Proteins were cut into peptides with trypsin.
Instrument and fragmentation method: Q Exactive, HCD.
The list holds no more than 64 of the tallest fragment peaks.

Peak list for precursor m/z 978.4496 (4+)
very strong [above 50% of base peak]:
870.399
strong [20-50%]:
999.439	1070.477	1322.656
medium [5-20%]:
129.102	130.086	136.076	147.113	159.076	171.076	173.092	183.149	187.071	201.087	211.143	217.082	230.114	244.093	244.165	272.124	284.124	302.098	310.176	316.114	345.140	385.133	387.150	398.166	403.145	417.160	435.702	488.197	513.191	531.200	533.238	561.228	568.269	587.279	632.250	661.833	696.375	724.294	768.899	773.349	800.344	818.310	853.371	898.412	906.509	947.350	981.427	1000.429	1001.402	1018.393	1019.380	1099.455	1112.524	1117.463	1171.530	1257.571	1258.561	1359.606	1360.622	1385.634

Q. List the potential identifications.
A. DADTQTDAEAVPLGNADKPITAEDLTSTAEPGENYYK
Confidence: 90%

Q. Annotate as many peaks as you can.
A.
y1: 147.113
y2: 310.176
y4: 587.279
y6: 773.349
y7: 870.399
y7^2+: 435.702
y8: 999.439
y9: 1070.477
y10: 1171.530
y11: 1258.561
y12: 1359.606
b2: 187.071
b3: 302.098
b4: 403.145
b5: 531.200
b6: 632.250
b8: 818.310
b9: 947.350
b10: 1018.393
b11: 1117.463
y1-18: 129.102
y1-17: 130.086
y7-17: 853.371
y8-18: 981.427
b4-18: 385.133
b5-18: 513.191
b11-18: 1099.455
a2: 159.076
internal TA: 173.092
internal PL-28: 183.149
internal AE: 201.087
internal PL: 211.143
internal DT: 217.082
internal TQ: 230.114
internal EN: 244.093
internal AEA: 272.124
internal EPG: 284.124
internal DAE: 316.114
internal DTQ: 345.140
internal DAEA: 387.150
internal PGEN: 398.166
internal TDAE: 417.160
internal PGENY: 561.228
internal PLGNAD: 568.269
internal PGENYY: 724.294
imm(Y): 136.076

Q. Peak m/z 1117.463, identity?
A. m/z 1117.463 is assigned as b11, that is, the first 11 residues (DADTQTDAEAV), charge 1+.

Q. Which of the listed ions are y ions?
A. y1, y2, y4, y6, y7, y8, y9, y10, y11 and y12.

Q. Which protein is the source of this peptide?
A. Geminin (geminin, Q7JX41), residues 83 to 119.